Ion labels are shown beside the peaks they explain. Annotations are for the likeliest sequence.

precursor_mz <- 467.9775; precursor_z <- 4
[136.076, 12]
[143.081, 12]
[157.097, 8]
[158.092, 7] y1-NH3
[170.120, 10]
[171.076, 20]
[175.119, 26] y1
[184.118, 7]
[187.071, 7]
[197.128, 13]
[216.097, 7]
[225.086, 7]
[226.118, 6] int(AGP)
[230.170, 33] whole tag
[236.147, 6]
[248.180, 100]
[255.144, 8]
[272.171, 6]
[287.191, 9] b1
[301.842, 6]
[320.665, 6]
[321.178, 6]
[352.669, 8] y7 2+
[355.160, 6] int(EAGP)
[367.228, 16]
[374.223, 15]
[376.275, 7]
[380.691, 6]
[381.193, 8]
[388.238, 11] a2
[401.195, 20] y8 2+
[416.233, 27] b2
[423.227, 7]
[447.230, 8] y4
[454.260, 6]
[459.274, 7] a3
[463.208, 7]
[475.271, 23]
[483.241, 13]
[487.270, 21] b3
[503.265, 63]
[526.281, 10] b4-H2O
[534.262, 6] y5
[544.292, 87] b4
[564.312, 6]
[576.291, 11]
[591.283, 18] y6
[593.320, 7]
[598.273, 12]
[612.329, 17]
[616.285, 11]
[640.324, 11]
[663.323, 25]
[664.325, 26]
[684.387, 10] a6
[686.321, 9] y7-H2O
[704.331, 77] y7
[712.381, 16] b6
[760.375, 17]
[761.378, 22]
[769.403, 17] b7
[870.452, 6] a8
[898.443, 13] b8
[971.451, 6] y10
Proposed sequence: [TMT6plex]-GEAGPAGEP[Oxidation]GPP[Oxidation]GSSGQR
Confidence: medium
Neutral mass: 1867.881 Da

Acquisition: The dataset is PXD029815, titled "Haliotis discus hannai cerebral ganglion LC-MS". The sample originates from Haliotis discus hannai. Experimental condition: run type: fraction series; material: cerebral ganglion; time of day: 00:00 (group D) and 12:00 (group L) mixed in TMT set. The peptides come from proteins digested with trypsin. Instrument: LTQ FT, HCD.